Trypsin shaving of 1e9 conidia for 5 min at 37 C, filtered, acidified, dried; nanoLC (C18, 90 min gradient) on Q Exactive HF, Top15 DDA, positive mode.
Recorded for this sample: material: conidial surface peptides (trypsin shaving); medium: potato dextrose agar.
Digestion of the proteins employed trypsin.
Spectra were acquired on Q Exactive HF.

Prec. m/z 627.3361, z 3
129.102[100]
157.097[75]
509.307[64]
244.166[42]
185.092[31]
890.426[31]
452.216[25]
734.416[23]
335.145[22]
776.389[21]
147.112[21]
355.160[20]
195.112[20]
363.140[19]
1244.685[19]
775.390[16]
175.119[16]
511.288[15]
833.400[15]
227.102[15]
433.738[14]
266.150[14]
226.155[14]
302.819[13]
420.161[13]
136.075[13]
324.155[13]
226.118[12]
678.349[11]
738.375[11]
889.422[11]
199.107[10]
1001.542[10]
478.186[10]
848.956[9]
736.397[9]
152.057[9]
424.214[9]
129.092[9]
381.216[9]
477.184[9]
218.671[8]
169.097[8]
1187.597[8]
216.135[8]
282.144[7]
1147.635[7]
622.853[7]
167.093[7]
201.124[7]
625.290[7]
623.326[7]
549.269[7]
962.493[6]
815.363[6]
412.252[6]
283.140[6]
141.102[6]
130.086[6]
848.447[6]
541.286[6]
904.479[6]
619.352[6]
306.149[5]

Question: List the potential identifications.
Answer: SPPPEQPPTSKPQPPAPK
Reliability: confident, 99%

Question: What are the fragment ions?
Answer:
129.102	y1-18
157.097	a2
509.307	y5
244.166	y2
185.092	b2
452.216	internal-PPEQ
734.416	y7
147.112	y1
355.160	internal-PEQ
1244.685	y12
511.288	internal-PPTSK
266.150	internal-PPA
226.155	y2-18
324.155	internal-PPE
848.956	y16^2 13C
282.144	b3
1147.635	y11
622.853	y12^2
549.269	internal-PPPEQ
412.252	y4
130.086	y1-17
848.447	y16^2

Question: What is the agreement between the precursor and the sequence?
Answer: m/z (calc) = 627.3353; error = +1.3 ppm.